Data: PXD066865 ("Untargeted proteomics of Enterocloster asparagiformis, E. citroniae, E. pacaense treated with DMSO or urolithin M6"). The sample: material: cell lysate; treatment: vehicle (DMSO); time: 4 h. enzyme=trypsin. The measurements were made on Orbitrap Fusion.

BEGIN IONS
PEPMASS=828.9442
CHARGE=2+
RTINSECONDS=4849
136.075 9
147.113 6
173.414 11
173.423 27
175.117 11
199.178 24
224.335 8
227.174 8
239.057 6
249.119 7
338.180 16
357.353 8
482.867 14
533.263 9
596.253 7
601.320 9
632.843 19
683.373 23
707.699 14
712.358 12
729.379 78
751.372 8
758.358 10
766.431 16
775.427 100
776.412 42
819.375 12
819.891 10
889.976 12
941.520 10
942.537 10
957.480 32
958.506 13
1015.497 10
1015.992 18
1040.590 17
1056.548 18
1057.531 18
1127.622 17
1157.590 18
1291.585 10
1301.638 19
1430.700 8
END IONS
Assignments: 729.38 y7, 957.48 y9, 199.18 a2, 1301.64 y13, 1157.59 y11, 1056.55 y10, 712.36 y7-NH3, 533.26 y5, 601.32 b6, 1430.70 y14, 227.17 b2, 147.11 y1
Best match: LLEGSTVEVPVGSNQK
Confidence: 0.90
Other candidates: none found
Mods: none; Theoretical neutral mass: 1655.8730 Da; Precursor error: +0.5 ppm; Matched intensity: 32%; Cleavages seen: 8 of 15; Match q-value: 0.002; Stretches of unproven order: G4-S5, E8-V9, P10-V11, G12-Q15